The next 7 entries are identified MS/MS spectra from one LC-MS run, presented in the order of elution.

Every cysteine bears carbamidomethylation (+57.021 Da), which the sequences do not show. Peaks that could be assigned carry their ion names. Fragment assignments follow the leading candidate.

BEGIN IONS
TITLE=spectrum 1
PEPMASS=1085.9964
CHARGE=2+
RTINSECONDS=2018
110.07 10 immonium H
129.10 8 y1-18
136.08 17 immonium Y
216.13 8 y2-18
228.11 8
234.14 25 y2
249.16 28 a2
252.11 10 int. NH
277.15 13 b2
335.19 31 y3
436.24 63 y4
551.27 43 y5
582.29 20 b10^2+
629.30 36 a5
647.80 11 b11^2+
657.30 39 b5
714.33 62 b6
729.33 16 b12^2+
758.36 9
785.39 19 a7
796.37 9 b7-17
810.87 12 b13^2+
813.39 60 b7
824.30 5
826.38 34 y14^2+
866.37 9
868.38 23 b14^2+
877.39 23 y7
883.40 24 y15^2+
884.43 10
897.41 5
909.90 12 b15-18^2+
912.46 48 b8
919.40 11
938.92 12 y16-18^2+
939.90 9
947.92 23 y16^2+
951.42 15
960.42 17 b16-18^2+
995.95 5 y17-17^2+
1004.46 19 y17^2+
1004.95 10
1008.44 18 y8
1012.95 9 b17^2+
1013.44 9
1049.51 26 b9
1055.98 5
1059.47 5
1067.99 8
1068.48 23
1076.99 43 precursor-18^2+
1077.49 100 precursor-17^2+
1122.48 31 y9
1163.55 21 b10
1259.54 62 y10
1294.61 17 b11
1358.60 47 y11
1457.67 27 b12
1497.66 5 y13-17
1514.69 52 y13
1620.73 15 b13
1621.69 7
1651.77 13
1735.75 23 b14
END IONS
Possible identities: {"YIENHGVVHNMYYN(deam)TTSK": "99%"}
Formula: C96H139N25O31S; Explained intensity: 89%; Backbone bonds with an ion: 17 of 17; Precursor neutral mass: 2169.978 Da; Order not shown by the fragments: none

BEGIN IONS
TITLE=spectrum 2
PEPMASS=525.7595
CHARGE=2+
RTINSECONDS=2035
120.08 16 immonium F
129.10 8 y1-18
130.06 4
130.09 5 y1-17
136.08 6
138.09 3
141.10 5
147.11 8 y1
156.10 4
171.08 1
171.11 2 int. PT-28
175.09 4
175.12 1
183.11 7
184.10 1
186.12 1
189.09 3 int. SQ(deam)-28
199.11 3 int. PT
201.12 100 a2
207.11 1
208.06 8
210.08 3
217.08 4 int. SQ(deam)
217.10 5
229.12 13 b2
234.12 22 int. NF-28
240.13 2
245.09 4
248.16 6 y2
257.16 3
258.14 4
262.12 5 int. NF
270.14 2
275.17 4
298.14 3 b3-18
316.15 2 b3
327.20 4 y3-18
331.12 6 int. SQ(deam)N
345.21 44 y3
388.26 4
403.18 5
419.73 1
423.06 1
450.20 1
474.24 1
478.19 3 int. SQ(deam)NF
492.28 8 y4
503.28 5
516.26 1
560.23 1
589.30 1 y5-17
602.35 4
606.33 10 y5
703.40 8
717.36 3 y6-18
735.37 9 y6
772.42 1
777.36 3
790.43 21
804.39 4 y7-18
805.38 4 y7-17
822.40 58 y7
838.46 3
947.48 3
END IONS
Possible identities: {"DLSQ(deam)NFPTK": "98%"}
Formula: C46H71N11O17; Explained intensity: 72%; Backbone bonds with an ion: 7 of 8; Precursor neutral mass: 1049.504 Da; Order not shown by the fragments: D1-L2

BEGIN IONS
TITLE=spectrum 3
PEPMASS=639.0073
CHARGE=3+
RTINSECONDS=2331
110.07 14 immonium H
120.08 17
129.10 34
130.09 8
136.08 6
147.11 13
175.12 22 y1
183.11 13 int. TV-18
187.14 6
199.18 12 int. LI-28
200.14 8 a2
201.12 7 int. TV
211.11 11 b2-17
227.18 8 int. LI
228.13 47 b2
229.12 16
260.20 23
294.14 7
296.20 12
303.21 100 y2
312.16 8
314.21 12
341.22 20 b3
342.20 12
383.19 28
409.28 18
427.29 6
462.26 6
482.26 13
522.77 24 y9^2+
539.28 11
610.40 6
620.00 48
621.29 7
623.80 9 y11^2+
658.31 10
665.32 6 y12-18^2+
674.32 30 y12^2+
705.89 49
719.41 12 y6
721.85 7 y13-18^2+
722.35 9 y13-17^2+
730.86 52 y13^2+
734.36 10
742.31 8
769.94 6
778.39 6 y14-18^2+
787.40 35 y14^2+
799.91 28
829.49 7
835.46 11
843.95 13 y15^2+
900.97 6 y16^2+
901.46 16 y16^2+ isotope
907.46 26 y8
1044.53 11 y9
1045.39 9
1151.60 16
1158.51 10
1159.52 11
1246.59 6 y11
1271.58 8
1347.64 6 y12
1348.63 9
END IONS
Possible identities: {"LNLIITSDHGMTTVDKR at M+1": "90%"}
Formula: C81H140N24O27S; Explained intensity: 51%; Backbone bonds with an ion: 11 of 16; Precursor neutral mass: 1914.000 Da (M+1 peak); Order not shown by the fragments: S7-D8, G10-M11, T12-D15

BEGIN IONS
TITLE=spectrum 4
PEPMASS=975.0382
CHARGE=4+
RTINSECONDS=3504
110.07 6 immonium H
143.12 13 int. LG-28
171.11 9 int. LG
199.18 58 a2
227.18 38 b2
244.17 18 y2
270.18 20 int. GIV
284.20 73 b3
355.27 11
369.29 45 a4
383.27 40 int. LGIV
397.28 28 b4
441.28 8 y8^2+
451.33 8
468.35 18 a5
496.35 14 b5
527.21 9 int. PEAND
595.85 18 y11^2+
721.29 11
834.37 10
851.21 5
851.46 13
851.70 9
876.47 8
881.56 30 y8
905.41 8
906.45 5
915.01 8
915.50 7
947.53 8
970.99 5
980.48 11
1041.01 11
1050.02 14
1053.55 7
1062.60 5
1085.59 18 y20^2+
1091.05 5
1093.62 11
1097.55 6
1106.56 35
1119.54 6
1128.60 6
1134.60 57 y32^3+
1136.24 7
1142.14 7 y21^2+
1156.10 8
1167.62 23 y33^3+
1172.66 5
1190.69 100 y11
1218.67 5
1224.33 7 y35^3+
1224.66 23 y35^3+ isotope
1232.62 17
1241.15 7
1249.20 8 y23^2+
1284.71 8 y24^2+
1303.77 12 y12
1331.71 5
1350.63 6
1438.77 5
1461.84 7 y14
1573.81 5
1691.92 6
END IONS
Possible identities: {"LLGIVPEANDGHLATLLPMLHTESALPPDGRPTLLPK": "90%"}
Formula: C176H290N46O51S; Explained intensity: 69%; Backbone bonds with an ion: 13 of 36; Precursor neutral mass: 3896.124 Da; Order not shown by the fragments: P6-L13, T15-L16, P18-E23, S24-A25, P27-D29, G30-L35, P36-K37

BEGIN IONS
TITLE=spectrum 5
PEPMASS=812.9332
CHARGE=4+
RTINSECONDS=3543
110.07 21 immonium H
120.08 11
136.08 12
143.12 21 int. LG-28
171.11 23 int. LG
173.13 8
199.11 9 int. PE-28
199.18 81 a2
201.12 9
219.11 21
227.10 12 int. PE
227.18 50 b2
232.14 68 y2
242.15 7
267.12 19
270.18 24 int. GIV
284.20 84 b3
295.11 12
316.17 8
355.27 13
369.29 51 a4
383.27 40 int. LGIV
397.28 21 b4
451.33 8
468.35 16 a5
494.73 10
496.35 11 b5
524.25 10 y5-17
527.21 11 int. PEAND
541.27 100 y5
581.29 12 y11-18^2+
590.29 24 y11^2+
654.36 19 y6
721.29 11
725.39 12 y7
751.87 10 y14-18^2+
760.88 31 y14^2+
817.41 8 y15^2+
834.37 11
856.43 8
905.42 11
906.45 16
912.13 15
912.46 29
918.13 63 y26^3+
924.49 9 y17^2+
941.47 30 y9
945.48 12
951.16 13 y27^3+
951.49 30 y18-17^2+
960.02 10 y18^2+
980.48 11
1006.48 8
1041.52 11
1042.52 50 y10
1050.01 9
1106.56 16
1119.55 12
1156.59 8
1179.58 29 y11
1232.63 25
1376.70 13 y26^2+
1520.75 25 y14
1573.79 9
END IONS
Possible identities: {"LLGIVPEANDGHLATLLPMLHTESALPPDGR at M+1": "85%"}
Formula: C144H235N39O44S; Explained intensity: 74%; Backbone bonds with an ion: 15 of 30; Precursor neutral mass: 3247.704 Da (M+1 peak); Order not shown by the fragments: P6-L13, T15-L16, P18-L20, E23-S24, P27-D29, G30-R31

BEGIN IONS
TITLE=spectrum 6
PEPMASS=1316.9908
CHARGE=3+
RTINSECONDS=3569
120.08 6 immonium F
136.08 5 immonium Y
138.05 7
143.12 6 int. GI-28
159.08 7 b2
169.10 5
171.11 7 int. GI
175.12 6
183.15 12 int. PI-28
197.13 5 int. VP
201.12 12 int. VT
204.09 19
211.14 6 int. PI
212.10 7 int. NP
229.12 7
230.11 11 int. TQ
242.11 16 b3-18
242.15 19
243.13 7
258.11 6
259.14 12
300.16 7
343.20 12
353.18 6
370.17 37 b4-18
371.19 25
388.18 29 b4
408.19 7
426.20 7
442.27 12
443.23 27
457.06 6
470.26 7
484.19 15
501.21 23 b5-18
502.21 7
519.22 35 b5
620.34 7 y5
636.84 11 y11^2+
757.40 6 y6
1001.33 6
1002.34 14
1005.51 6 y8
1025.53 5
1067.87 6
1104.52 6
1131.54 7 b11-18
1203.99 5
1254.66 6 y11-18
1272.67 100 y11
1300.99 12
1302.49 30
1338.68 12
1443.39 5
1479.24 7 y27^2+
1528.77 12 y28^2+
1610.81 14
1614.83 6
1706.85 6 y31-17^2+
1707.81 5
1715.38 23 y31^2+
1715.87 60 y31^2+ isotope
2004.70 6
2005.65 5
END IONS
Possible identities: {"TGTQMPIYVTGITNHQNPFSFGNAVPGLTFHWSVTK at M+1": "85%"}
Formula: C181H267N47O51S; Explained intensity: 56%; Backbone bonds with an ion: 9 of 35; Precursor neutral mass: 3947.951 Da (M+1 peak); Order not shown by the fragments: T1-G2, T3-Q4, P6-Y8, T10-V25, P26-L28, T29-F30, W32-K36

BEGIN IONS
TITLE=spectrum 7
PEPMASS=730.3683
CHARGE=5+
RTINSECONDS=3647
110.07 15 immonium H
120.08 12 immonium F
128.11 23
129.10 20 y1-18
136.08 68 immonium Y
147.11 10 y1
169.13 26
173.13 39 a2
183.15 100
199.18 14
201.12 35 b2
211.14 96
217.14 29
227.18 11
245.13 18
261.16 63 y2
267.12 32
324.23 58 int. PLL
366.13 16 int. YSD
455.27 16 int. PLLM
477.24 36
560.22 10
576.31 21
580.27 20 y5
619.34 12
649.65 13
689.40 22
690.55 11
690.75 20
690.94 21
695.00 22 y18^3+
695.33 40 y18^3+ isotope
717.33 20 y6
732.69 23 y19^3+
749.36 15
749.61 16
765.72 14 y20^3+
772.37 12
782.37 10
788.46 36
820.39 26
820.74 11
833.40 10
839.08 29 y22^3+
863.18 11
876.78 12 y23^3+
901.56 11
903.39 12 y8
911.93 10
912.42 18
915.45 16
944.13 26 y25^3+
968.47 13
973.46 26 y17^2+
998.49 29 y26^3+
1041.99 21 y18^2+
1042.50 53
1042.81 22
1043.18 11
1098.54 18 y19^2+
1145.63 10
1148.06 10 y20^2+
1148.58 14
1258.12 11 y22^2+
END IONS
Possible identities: {"VTPLLMYSDLGYVIHGRINVQFNNGEHGFDNK": "90%"}
Formula: C164H247N45O48S; Explained intensity: 45%; Backbone bonds with an ion: 14 of 31; Precursor neutral mass: 3646.805 Da; Order not shown by the fragments: V1-T2, P3-M6, S8-D9, G11-Y12, G16-N24, G25-E26, G28-D30

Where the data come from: Origin (species): Homo sapiens. Cleaved with trypsin. Tandem mass spectra were obtained by HCD.